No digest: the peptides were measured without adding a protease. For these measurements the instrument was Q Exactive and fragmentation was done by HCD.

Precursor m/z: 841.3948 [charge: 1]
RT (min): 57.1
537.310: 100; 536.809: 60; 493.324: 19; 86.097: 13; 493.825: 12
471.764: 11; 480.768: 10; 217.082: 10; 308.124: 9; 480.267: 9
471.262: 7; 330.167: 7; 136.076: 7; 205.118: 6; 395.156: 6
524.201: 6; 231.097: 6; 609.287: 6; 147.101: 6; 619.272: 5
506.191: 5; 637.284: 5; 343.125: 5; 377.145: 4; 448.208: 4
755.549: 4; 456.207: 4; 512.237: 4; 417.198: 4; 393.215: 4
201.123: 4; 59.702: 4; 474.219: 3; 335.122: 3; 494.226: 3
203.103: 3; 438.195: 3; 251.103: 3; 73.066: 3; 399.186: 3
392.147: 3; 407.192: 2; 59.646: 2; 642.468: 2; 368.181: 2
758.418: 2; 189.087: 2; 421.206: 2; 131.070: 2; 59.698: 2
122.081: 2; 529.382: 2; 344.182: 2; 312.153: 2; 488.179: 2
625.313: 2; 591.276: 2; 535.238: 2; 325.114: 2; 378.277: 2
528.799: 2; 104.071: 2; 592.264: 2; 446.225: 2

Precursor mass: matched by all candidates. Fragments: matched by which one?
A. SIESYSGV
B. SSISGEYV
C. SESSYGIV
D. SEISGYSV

D, that is, SEISGYSV.

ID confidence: 99%
Peak identities: immonium L/I 86.10 | immonium Y 136.08 | a2 189.09 | y2 205.12 | b2 217.08 | b3 330.17 | y3 368.18 | b4-18 399.19 | y4-18 407.19 | b4 417.20 | a5 446.23 | b5-18 456.21 | b5 474.22 | y5-18 494.23 | y5 512.24 | a6 609.29 | b6-18 619.27 | y6 625.31 | b6 637.28